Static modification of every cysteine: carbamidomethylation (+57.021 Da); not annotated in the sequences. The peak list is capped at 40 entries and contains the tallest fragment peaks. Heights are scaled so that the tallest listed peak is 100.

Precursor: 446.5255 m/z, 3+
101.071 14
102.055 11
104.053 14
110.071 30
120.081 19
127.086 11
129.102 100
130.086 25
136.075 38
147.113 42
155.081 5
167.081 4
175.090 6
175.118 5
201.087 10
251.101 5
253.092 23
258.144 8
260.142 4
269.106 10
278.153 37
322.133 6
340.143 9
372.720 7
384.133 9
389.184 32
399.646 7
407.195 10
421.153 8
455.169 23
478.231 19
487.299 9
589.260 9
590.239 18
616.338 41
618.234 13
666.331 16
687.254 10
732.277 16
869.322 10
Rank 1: AMHDYNQAEMK (prob. 0.99)
Share of listed intensity explained: 76%
Backbone bonds with an ion: 8 of 10
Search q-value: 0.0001
Organism: Homo sapiens
Residues the ladder does not order: A1-H3
Marked peaks:
imm Q 101.071
imm E 102.055
imm M 104.053
imm H 110.071
y1-H2O 129.102
y1-NH3 130.086
imm Y 136.075
y1 147.113
a2 175.090
internal AE 201.087
internal HD 253.092
y2-H2O 260.142
internal MH 269.106
y2 278.153
b3-H2O 322.133
b3 340.143
internal MHD 384.133
y3-H2O 389.184
y3 407.195
b4 455.169
y4 478.231
y5-NH3 589.260
a5 590.239
b5 618.234
b6 732.277

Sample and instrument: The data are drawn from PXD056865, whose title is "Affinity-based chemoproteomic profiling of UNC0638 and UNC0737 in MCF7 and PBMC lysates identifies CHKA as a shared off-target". Sample origin: Homo sapiens. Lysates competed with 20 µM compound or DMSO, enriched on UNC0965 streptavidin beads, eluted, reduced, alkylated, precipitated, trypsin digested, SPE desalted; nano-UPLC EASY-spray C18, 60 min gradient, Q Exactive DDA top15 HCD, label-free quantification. Recorded for this sample: strain: peripheral blood mononuclear cells; material: whole cell lysate; extract: affinity pull-down on immobilised UNC0965 (biotinylated UNC0638). Proteolysis: trypsin. Instrument used: Q Exactive. These are deconvoluted peaks, so an ion of higher charge, the precursor included, can appear at its 1+ m/z.